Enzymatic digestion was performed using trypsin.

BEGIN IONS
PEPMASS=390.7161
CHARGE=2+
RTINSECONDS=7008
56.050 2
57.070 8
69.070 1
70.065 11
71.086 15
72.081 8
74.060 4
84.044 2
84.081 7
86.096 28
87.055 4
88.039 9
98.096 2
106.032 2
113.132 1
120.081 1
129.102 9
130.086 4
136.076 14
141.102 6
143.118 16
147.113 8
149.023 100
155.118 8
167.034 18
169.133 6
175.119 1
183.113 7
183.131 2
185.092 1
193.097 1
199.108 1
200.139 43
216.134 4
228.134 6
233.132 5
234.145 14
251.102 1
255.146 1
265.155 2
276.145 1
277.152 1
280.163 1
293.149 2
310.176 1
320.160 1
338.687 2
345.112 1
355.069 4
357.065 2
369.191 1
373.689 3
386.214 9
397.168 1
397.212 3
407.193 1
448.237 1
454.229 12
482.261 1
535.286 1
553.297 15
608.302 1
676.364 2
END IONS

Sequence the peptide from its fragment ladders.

The precursor appears at m/z 390.7161 with charge 2+; its neutral mass is 779.418 Da.

y series (read from the C-terminus; start 19.018, water plus a proton):
y1 147.113: +128.095 = K
y2 234.145: +87.032 = S
y3 397.212: +163.067 = Y
y4 454.229: +57.017 = G
y5 553.297: +99.068 = V
What remains between the final y ion and the whole peptide (MH+)? 227.13 = possibly A + R, or L/I + N, or Q + V (order not shown)

Putting the steps together: [227.13 Da]VGYSK. This is not a full sequence.

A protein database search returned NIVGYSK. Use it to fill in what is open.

227.13 Da is NI, whose residues add up to 227.127.
The peptide's calculated mass is 779.418 Da.

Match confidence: very high, 98%
Peak annotations: a2 200.139; immonium L/I 86.096; y5 553.297; immonium Y 136.076; y2 234.145; y4 454.229; y1-18 129.102; immonium V 72.081; y1 147.113; immonium K-17 84.081; b2 228.134; a1 87.055; y1-17 130.086; y2-18 216.134; y3 397.212; b3-17 310.176; int VGY 320.160; int VGYS 407.193; y5^2+ 277.152; y5-18 535.286